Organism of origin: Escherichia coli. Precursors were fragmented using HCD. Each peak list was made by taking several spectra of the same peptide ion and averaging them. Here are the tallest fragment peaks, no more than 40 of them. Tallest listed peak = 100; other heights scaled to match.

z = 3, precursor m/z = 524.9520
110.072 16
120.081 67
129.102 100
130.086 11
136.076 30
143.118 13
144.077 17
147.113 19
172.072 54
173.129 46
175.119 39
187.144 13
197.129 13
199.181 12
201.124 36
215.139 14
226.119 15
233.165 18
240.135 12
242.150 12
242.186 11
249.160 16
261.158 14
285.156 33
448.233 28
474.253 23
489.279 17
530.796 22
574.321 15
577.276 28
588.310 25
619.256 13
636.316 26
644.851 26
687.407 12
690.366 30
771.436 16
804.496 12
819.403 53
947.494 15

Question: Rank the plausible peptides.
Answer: NGIIDLKELEAAMR - confident

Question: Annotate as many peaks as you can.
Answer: 144.077 is a2, 172.072 is b2, 175.119 is y1, 242.186 is int LK, 285.156 is b3, 448.233 is y4, 474.253 is y8^2, 530.796 is y9^2, 577.276 is y5, 588.310 is y10^2, 644.851 is y11^2, 690.366 is y6, 819.403 is y7, 947.494 is y8

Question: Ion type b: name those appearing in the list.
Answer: b2 and b3.